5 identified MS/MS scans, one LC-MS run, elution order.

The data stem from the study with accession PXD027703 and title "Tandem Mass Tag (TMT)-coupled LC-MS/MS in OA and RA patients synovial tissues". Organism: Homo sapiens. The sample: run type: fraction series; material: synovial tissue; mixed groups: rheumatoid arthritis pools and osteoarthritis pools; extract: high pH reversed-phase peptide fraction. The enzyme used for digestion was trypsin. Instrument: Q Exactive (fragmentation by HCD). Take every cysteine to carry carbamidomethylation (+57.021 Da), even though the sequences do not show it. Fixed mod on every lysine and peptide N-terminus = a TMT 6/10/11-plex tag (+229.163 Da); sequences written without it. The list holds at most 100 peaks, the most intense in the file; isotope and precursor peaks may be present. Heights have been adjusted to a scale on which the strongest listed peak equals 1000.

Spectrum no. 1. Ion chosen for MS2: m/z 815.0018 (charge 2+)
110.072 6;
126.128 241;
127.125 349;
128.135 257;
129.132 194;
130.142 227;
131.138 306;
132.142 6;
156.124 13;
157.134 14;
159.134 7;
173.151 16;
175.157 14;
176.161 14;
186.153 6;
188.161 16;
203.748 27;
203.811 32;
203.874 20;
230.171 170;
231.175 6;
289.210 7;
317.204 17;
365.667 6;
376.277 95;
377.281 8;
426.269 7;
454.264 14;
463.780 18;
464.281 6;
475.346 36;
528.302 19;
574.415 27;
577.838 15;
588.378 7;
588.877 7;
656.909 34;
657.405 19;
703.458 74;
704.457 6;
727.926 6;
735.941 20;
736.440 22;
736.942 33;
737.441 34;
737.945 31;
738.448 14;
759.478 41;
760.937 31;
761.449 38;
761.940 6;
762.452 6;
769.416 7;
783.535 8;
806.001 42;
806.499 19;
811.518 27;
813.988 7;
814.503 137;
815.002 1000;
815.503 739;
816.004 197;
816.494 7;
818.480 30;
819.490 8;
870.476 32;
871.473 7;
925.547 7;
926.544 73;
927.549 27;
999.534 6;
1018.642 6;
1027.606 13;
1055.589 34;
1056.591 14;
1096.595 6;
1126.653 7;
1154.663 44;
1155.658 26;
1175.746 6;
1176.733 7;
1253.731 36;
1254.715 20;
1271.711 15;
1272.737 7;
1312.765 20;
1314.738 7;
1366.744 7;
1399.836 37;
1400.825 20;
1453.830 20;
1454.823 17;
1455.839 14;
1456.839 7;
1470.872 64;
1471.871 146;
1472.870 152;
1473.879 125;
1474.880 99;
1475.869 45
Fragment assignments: y1 +K = 376.277, y2 +V = 475.346, y3 +V = 574.415, y4 +E = 703.458, y5 +D = 818.480, y6 +K = 1175.746, y6 2+ = 588.378, y7 2+ +H = 656.909, b1 +S = 317.204, b2 +H = 454.264, b3 +K = 811.518, b4 +D = 926.544, b4 2+ = 463.780, b5 +E = 1055.589, b5 2+ = 528.302, b6 +V = 1154.663, b6 2+ = 577.838, b7 +V = 1253.731, a1 = 289.210, a2 = 426.269, a3 = 783.535, precursor-H2O 2+ = 806.001, precursor 2+ = 815.002, imm H = 110.072, cleaved tag = 230.171, reporter ion = 126.128, reporter ion = 127.125, reporter ion = 128.135, reporter ion = 129.132, reporter ion = 130.142, reporter ion = 131.138, reporter ion isotope = 132.142, cleaved tag isotope = 231.175, y1 isotope = 377.281, b4 2+ isotope = 464.281, y6 2+ isotope = 588.877, y7 2+ isotope = 657.405, y4 isotope = 704.457, precursor-H2O 2+ isotope = 806.499, precursor 2+ isotope = 815.503, precursor 2+ 2nd isotope = 816.004, y5 isotope = 819.490, b4 isotope = 927.549, b5 isotope = 1056.591, b6 isotope = 1155.658
Possible identities:
#1 SHKDEVVK | 99%
Protein's organism: Homo sapiens

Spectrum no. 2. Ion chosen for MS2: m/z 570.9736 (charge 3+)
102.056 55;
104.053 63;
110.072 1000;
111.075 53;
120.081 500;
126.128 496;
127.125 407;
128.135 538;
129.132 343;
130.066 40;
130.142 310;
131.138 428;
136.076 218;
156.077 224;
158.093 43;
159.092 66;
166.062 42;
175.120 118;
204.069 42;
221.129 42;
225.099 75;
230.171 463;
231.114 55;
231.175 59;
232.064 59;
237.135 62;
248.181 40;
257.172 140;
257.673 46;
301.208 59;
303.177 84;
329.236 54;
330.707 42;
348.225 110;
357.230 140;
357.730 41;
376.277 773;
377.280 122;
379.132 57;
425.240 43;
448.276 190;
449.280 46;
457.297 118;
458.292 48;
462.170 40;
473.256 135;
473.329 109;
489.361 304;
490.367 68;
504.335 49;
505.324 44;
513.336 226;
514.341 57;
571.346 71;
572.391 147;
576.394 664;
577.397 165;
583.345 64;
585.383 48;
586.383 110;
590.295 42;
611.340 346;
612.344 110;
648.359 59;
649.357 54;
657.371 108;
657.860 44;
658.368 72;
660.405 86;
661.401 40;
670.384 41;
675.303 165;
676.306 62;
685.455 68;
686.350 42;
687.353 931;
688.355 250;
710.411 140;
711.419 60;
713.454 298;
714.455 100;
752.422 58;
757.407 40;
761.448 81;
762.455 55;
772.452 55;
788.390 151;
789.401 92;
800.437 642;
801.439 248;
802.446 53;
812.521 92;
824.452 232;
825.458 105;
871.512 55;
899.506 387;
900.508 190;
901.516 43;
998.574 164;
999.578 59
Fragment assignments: y1 +R = 175.120, y2 +Q = 303.177, y5 +NEE = 675.303, y6 +L = 788.390, b1 +A = 301.208, b2 +F = 448.276, b3 +Y = 611.340, b4 +V = 710.411, b5 +N = 824.452, y1-NH3 = 158.093, a3 = 583.345, imm E = 102.056, imm F = 120.081, imm Y = 136.076, cleaved tag = 230.171, reporter ion = 126.128, reporter ion = 127.125, reporter ion = 128.135, reporter ion = 129.132, reporter ion = 130.142, reporter ion = 131.138, cleaved tag isotope = 231.175, b2 isotope = 449.280, b3 isotope = 612.344, y5 isotope = 676.306, b4 isotope = 711.419, b5 isotope = 825.458
Possible identities:
#1 AFYVNVLNEEQR | 99%
Protein's organism: Homo sapiens

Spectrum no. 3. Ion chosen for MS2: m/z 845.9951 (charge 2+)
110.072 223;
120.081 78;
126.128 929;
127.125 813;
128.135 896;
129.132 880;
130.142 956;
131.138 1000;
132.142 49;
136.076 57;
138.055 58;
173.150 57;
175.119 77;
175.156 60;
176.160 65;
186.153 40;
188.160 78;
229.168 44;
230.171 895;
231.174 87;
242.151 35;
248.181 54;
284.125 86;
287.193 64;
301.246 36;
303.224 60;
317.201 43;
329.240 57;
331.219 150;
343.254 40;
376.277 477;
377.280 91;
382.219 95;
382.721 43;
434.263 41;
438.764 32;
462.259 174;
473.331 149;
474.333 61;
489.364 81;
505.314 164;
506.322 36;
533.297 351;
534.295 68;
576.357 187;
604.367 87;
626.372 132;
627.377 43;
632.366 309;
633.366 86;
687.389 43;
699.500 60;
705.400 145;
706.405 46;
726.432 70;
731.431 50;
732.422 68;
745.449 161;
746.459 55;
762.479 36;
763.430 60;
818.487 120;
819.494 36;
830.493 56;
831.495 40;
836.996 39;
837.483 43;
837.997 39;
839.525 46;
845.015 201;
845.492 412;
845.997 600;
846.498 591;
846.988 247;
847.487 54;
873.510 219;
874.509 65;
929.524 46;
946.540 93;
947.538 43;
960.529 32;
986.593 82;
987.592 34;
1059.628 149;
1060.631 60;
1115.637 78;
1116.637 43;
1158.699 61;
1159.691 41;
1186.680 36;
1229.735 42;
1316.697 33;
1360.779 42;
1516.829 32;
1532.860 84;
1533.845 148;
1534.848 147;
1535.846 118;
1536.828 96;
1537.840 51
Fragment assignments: y1 +K = 376.277, y3 +AE = 576.357, y4 +E = 705.400, y5 +I = 818.487, y6 +Q = 946.540, y7 +L = 1059.628, y8 +V = 1158.699, y9 +A = 1229.735, y10 +M = 1360.779, b1 +T = 331.219, b2 +M = 462.259, b3 +A = 533.297, b4 +V = 632.366, b5 +L = 745.449, b6 +Q = 873.510, b7 +I = 986.593, b8 +E = 1115.637, b9 +A = 1186.680, y4-H2O = 687.389, y6-NH3 = 929.524, a1 = 303.224, a2 = 434.263, a4 = 604.367, precursor-H2O 2+ = 836.996, precursor-NH3 2+ = 837.483, precursor 2+ = 845.997, int. LQ = 242.151, cleaved tag = 230.171, reporter ion = 126.128, reporter ion = 127.125, reporter ion = 128.135, reporter ion = 129.132, reporter ion = 130.142, reporter ion = 131.138, reporter ion isotope = 132.142, cleaved tag isotope = 231.174, y1 isotope = 377.280, b3 isotope = 534.295, b4 isotope = 633.366, y4 isotope = 706.405, b5 isotope = 746.459, y5 isotope = 819.494, precursor 2+ isotope = 846.498, b6 isotope = 874.509, y6 isotope = 947.538, b7 isotope = 987.592, y7 isotope = 1060.631, b8 isotope = 1116.637
Possible identities:
#1 TMAVLQIEAEK | 99%
Protein's organism: Homo sapiens

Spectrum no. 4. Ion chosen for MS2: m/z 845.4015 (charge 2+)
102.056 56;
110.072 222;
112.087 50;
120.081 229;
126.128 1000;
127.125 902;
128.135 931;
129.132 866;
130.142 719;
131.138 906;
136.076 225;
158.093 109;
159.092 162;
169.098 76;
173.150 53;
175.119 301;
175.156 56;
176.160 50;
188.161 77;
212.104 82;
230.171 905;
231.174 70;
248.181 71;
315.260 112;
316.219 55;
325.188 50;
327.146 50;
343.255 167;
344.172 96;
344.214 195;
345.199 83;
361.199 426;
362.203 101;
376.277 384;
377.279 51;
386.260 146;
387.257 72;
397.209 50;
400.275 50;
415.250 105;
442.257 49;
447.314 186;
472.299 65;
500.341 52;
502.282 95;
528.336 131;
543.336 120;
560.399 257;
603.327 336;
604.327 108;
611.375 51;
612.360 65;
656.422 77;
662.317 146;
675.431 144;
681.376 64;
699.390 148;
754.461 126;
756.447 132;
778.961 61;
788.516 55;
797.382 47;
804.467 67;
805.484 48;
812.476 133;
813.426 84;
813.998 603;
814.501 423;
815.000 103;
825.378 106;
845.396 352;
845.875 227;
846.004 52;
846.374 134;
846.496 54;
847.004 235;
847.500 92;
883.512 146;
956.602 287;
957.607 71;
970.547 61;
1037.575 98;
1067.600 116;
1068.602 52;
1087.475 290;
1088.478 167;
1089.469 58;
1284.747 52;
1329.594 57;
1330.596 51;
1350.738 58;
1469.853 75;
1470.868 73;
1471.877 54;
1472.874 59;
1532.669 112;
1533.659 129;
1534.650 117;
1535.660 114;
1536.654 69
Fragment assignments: y1 +R = 175.119, y2 +W = 361.199, y4 +IE = 603.327, b1 +N = 344.214, b2 +A = 415.250, b3 +S = 502.282, b4 +C = 662.317, b5 +Y = 825.378, b7 +FD = 1087.475, b9 +IE = 1329.594, y1-NH3 = 158.093, y2-NH3 = 344.172, a1 = 316.219, a2 = 387.257, a5 = 797.382, precursor 2+ = 845.396, imm E = 102.056, imm R-NH3 = 112.087, imm F = 120.081, imm Y = 136.076, imm W = 159.092, cleaved tag = 230.171, reporter ion = 126.128, reporter ion = 127.125, reporter ion = 128.135, reporter ion = 129.132, reporter ion = 130.142, reporter ion = 131.138, cleaved tag isotope = 231.174, y2 isotope = 362.203, y4 isotope = 604.327, b7 isotope = 1088.478, b9 isotope = 1330.596
Possible identities:
#1 NASCYFDIEWR | 99%
Protein's organism: Homo sapiens

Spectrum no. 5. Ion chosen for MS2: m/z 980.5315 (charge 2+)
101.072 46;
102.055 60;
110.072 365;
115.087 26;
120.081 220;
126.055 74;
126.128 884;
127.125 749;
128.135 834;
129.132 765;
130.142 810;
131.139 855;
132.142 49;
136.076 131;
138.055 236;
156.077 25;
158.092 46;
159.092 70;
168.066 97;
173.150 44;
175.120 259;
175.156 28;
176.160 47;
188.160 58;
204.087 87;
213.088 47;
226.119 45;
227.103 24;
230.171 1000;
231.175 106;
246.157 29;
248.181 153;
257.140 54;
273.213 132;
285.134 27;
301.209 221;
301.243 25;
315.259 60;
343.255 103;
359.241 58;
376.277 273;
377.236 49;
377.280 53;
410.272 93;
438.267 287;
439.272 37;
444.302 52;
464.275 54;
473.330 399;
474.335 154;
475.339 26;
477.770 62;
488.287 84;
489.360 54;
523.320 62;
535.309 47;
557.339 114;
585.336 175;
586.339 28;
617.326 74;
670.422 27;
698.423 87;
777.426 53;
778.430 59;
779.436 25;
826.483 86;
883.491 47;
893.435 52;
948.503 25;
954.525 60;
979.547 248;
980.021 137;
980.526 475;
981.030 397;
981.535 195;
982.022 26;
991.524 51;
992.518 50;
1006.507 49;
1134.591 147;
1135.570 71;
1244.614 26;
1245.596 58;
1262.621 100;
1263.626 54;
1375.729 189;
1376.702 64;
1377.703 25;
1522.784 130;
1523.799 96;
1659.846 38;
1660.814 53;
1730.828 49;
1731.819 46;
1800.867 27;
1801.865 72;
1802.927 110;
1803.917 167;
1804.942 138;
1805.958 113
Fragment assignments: y1 +R = 175.120, y2 +A = 246.157, y3 +L = 359.241, y4 +E = 488.287, y5 +E = 617.326, y7 +FE = 893.435, y8 +L = 1006.507, y10 +GA = 1134.591, y11 +Q = 1262.621, y12 +L = 1375.729, y13 +F = 1522.784, y14 +H = 1659.846, b1 +A = 301.209, b2 +H = 438.267, b3 +F = 585.336, b4 +L = 698.423, b5 +Q = 826.483, b6 +G = 883.491, b7 +A = 954.525, b7 2+ = 477.770, y1-NH3 = 158.092, y11-H2O = 1244.614, y11-NH3 = 1245.596, a1 = 273.213, a2 = 410.272, a3 = 557.339, a4 = 670.422, precursor 2+ = 980.526, int. HF-CO = 257.140, int. HF = 285.134, imm Q = 101.072, imm E = 102.055, imm H = 110.072, imm F = 120.081, cleaved tag = 230.171, reporter ion = 126.128, reporter ion = 127.125, reporter ion = 128.135, reporter ion = 129.132, reporter ion = 130.142, reporter ion = 131.139, reporter ion isotope = 132.142, cleaved tag isotope = 231.175, b2 isotope = 439.272, b3 isotope = 586.339, precursor 2+ isotope = 981.030, precursor 2+ 2nd isotope = 981.535, y11 isotope = 1263.626, y13 isotope = 1523.799
Possible identities:
#1 AHFLQGALFEEELAR | 99%
Protein's organism: Homo sapiens